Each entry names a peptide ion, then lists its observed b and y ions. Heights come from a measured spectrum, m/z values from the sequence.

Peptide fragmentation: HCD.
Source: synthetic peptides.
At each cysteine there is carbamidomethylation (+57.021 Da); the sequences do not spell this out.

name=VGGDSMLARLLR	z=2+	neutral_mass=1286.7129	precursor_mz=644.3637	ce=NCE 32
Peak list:
157.097|6 "b2"
175.119|31 "y1"
214.119|2 "b3"
288.203|3 "y2"
329.146|4 "b4"
371.258|2 "y6^2"
401.287|5 "y3"
416.178|1 "b5"
436.779|2 "y7^2"
480.295|100 "y8^2"
537.808|3 "y9^2"
547.218|2 "b6"
566.319|5 "y10^2"
594.830|9 "y11^2"
628.425|2 "y5"
660.302|1 "b7"
741.509|1 "y6"
887.440|3 "b9"
959.582|1 "y8"
1000.524|5 "b10"
1113.609|15 "b11"
1131.630|4 "y10"

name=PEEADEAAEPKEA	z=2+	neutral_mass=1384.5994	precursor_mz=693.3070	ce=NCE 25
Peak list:
219.098|3 "y2"
227.103|8 "b2"
347.193|6 "y3"
356.145|8 "b3"
427.182|18 "b4"
444.245|100 "y4"
542.209|4 "b5"
573.288|8 "y5"
644.325|10 "y6"
648.783|33 "b12^2"
671.252|3 "b6"
742.289|13 "b7"
813.326|9 "b8"
942.369|57 "b9"
959.432|21 "y9"
1167.516|3 "b11"

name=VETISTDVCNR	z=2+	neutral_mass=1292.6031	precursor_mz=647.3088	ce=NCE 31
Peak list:
175.119|9 "y1"
229.118|39 "b2"
289.162|2 "y2"
330.166|29 "b3"
443.250|1 "b4"
449.193|10 "y3"
548.261|20 "y4"
663.288|15 "y5"
764.336|27 "y6"
851.368|100 "y7"
964.452|23 "y8"
1065.499|39 "y9"
1194.542|4 "y10"

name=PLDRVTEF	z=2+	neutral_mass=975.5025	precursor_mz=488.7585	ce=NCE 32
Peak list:
166.086|69 "y1"
211.144|6 "b2"
291.174|6 "b5^2"
341.698|15 "b6^2"
406.219|15 "b7^2"
482.272|12 "b4"
581.341|9 "b5"
651.346|13 "y5"
682.388|15 "b6"
766.373|86 "y6"
811.431|35 "b7"
879.457|100 "y7"

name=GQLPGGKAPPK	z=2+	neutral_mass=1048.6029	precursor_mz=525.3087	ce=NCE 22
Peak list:
186.087|59 "b2"
244.166|2 "y2"
299.171|44 "b3"
341.218|9 "y3"
376.227|40 "y8^2"
412.255|2 "y4"
432.769|31 "y9^2"
452.256|1 "b10^2"
654.393|4 "y7"
709.399|6 "b8"
751.446|100 "y8"
806.452|2 "b9"
864.530|8 "y9"

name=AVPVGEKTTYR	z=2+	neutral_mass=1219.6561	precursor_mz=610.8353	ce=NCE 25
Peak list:
171.113|3 "b2"
175.119|1 "y1"
525.783|100 "y9^2"
540.278|1 "y4"
575.317|1 "y10^2"
668.373|1 "y5"
854.437|4 "y7"
953.505|2 "y8"
1050.558|9 "y9"

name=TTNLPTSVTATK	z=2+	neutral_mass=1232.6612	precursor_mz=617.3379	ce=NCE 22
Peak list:
203.103|14 "b2"
248.160|1 "y2"
317.146|21 "b3"
402.727|4 "y8^2"
420.245|3 "y4"
430.230|34 "b4"
516.290|4 "y10^2"
566.814|2 "y11^2"
707.393|2 "y7"
804.446|100 "y8"
917.530|8 "y9"
1031.573|19 "y10"

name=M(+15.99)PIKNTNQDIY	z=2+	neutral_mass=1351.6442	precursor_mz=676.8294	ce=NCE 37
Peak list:
182.081|80 "y1"
245.095|63 "b2"
295.165|27 "y2"
351.186|7 "b6^2"
358.180|100 "b3"
408.208|21 "b7^2"
472.237|20 "b8^2"
486.274|21 "b4"
498.243|30 "y8^2"
529.750|30 "b9^2"
600.317|18 "b5"
753.341|5 "y6"
815.408|40 "b7"
995.479|14 "y8"
1058.494|26 "b9"

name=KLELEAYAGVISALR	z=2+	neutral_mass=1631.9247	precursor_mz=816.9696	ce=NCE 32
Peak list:
175.119|17 "y1"
242.186|15 "b2"
288.203|5 "y2"
359.240|4 "y3"
371.229|21 "b3"
446.272|14 "y4"
484.313|15 "b4"
559.356|15 "y5"
613.356|16 "b5"
658.425|6 "y6"
684.393|20 "b6"
715.446|52 "y7"
786.483|75 "y8"
847.456|12 "b7"
918.493|10 "b8"
949.547|83 "y9"
975.515|5 "b9"
1020.584|100 "y10"
1074.583|5 "b10"
1149.626|88 "y11"
1187.667|4 "b11"
1262.710|59 "y12"
1391.753|70 "y13"
1504.837|32 "y14"

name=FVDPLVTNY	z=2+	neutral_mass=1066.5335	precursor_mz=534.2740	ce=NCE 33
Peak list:
182.081|100 "y1"
247.144|34 "b2"
296.124|38 "y2"
362.171|41 "b3"
397.172|29 "y3"
459.224|30 "b4"
496.240|3 "y4"
572.308|83 "b5"
671.376|56 "b6"
706.377|6 "y6"
772.424|12 "b7"
886.467|10 "b8"

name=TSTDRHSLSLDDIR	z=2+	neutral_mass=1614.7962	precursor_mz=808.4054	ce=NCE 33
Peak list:
175.119|13 "y1"
288.203|100 "y2"
403.230|11 "y3"
518.257|1 "y4"
561.263|5 "b5"
606.328|11 "y10^2"
664.807|5 "b12^2"
698.322|1 "b6"
718.373|2 "y6"
831.457|1 "y7"
918.489|2 "y8"
1055.548|4 "y9"
1213.581|7 "b11"
1328.608|27 "b12"

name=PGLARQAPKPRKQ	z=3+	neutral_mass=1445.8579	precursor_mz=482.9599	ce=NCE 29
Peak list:
147.076|4 "y1"
155.081|12 "b2"
248.156|1 "b5^2"
264.666|5 "y4^2"
268.166|4 "b3"
275.171|2 "y2"
312.185|5 "b6^2"
347.703|21 "b7^2"
377.240|13 "y6^2"
396.230|5 "b8^2"
412.759|2 "y7^2"
460.277|29 "b9^2"
495.304|2 "b5"
528.325|61 "y4"
554.839|3 "y9^2"
586.854|3 "b11^2"
590.357|17 "y10^2"
623.362|3 "b6"
646.899|22 "y11^2"
650.902|8 "b12^2"
656.420|5 "y5"
675.410|100 "y12^2"
694.399|22 "b7"
753.473|19 "y6"
824.510|1 "y7"
919.547|2 "b9"